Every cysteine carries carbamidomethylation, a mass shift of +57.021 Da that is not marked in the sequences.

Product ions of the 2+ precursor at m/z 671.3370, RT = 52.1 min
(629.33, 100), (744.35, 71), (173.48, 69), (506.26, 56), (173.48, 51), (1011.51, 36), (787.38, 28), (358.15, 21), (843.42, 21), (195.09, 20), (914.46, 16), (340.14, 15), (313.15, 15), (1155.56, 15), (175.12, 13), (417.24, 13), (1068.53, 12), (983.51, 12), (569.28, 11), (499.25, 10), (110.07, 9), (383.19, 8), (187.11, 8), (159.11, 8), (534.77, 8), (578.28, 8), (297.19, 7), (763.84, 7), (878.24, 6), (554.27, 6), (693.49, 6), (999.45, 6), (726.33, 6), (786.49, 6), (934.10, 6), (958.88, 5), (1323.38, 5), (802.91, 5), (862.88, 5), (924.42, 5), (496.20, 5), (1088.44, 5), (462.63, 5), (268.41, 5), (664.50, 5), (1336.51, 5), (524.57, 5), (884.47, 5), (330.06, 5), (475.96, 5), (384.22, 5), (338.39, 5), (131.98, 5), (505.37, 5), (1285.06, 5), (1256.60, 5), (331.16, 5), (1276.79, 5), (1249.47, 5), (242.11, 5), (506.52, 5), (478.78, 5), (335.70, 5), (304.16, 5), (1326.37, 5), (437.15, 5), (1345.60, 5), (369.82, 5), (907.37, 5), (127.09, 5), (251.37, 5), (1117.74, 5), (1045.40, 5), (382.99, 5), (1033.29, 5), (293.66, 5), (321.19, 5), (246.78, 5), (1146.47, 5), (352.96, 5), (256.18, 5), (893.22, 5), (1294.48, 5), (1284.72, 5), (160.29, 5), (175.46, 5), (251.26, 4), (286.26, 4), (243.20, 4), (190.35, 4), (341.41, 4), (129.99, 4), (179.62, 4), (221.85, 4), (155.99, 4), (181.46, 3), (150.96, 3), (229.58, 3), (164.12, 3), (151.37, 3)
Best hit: VSSGPAVDPDLER 99%
Chemical formula: C56H92N16O22 | Mass error: +1.7 ppm | Cleavages seen: 10 of 12 | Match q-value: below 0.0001 | Protein: RWD domain-containing protein (CHLRE_03g201776v5, A0A2K3DZN2) | Position in protein: 126-138 | Measured neutral mass: 1340.659 Da | Order not shown by the fragments: V1-S2, P9-D10
Peak labels: 175.12: y1+, 304.16: y2+, 417.24: y3+, 629.33: y5+, 744.35: y6+, 843.42: y7+, 914.46: y8+, 1011.51: y9+, 506.26: y9++, 1068.53: y10+, 534.77: y10++, 1155.56: y11+, 578.28: y11++, 187.11: b2+, 331.16: b4+, 499.25: b6+, 569.28: y11-H2O++, 313.15: b4-H2O+, 159.11: a2+, 242.11: int SGP, 383.19: int PAVD
Likely also present: HGYPVPGDEELK (2+, m/z 670.83): 195.09: b2+, 358.15: b3+, 554.27: b5+, 787.38: y7+, 983.51: y9+

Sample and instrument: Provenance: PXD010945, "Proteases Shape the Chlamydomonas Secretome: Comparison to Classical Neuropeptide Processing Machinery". Organism(s): Chlamydomonas reinhardtii. The sample: material: soluble secretome of mating gametes; extract: SDS-PAGE gel slice, tryptic digest. The proteins underwent trypsin digestion. The peptide ions were fragmented by HCD; the mass spectrometer was Orbitrap Fusion.